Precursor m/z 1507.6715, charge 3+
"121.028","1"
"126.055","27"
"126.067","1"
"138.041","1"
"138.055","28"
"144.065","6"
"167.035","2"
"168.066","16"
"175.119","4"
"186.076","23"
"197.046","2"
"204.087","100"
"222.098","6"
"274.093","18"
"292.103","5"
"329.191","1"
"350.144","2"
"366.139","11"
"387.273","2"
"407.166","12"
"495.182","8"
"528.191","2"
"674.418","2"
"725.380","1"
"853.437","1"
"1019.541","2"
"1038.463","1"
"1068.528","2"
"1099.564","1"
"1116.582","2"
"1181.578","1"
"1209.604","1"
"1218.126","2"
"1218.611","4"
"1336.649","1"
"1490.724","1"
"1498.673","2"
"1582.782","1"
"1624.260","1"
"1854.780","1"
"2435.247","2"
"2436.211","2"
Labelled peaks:
oxonium HexNAc fragment 138.06
oxonium HexNAc fragment 144.07
oxonium HexNAc-2H2O 168.07
y1 175.12
oxonium HexNAc-H2O 186.08
oxonium HexNAc 204.09
oxonium NeuAc-H2O 274.09
oxonium NeuAc 292.10
oxonium HexHexNAc 366.14
y3 387.27
oxonium Hex2HexNAc 528.19
y6 674.42
b7 725.38
b8 853.44
y9 1019.54
b10 1099.56
Y0²⁺ 1116.58
Y1²⁺ 1218.13
y13-NH3 1490.72
Y1 2435.25
Candidate sequences:
1. LDAPTNLQFVNETDSTVLVR plus an N-glycan near 2288 Da; its composition is open, taking the precursor as the M+1 isotope peak (fairly confident)
Neutral mass: 4519.993 Da

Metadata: Sample: Homo sapiens. Conditions of this sample: material: intervertebral disc; clinical group: degenerative disc disease. The proteins were cleaved with trypsin. Peptides were fragmented with HCD and the spectra were recorded on Q Exactive HF.